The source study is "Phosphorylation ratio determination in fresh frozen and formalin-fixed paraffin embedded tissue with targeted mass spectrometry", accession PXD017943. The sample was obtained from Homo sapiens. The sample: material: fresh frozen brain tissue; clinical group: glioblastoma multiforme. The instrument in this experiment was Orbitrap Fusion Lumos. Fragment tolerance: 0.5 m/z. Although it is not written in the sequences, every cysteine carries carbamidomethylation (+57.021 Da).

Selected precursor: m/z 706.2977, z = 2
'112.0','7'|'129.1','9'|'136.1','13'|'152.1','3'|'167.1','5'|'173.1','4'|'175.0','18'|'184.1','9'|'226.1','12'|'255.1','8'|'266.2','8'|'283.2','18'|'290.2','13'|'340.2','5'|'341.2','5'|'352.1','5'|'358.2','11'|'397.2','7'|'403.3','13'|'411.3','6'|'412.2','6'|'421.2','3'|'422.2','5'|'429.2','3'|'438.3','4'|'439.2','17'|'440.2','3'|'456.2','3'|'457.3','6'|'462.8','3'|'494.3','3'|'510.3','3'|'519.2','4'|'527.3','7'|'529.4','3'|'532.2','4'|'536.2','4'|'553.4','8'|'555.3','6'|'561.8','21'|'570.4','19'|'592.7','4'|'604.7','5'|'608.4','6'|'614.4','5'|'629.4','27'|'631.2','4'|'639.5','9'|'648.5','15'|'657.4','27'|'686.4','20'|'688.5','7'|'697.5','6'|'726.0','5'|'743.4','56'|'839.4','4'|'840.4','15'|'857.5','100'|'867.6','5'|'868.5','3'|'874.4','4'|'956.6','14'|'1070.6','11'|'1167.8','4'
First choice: SS(+79.97)SNVNGGPELDR
Confidence: 0.60
Other possibilities: S(+79.97)SSNVNGGPELDR, probability 0.20; SSS(+79.97)NVNGGPELDR, probability 0.15
Taxon: Homo sapiens
Matched peaks (top candidate):
'112.0','7' "unknown"|'129.1','9' "unknown"|'136.1','13' "unknown"|'152.1','3' "unknown"|'167.1','5' "unknown"|'173.1','4' "unknown"|'175.0','18' "y1+"|'184.1','9' "unknown"|'226.1','12' "unknown"|'255.1','8' "b2+"|'266.2','8' "unknown"|'283.2','18' "unknown"|'290.2','13' "y2+"|'340.2','5' "unknown"|'341.2','5' "unknown"|'352.1','5' "unknown"|'358.2','11' "b4-H3PO4+"|'397.2','7' "unknown"|'403.3','13' "y3+"|'411.3','6' "unknown"|'412.2','6' "unknown"|'421.2','3' "unknown"|'422.2','5' "unknown"|'429.2','3' "y8++"|'438.3','4' "b4-H2O+"|'439.2','17' "b4-NH3+"|'440.2','3' "b4-NH3+ M+1"|'456.2','3' "b4+"|'457.3','6' "b5-H3PO4+"|'462.8','3' "unknown"|'494.3','3' "unknown"|'510.3','3' "unknown"|'519.2','4' "unknown"|'527.3','7' "a5+"|'529.4','3' "unknown"|'532.2','4' "y4+"|'536.2','4' "unknown"|'553.4','8' "unknown"|'555.3','6' "b5+"|'561.8','21' "unknown"|'570.4','19' "unknown"|'592.7','4' "unknown"|'604.7','5' "unknown"|'608.4','6' "unknown"|'614.4','5' "unknown"|'629.4','27' "y5+"|'631.2','4' "unknown"|'639.5','9' "unknown"|'648.5','15' "unknown"|'657.4','27' "precursor-H3PO4++"|'686.4','20' "y6+"|'688.5','7' "unknown"|'697.5','6' "precursor-H2O++"|'726.0','5' "unknown"|'743.4','56' "y7+"|'839.4','4' "y8-H2O+"|'840.4','15' "y8-NH3+"|'857.5','100' "y8+"|'867.6','5' "unknown"|'868.5','3' "unknown"|'874.4','4' "unknown"|'956.6','14' "y9+"|'1070.6','11' "y10+"|'1167.8','4' "unknown"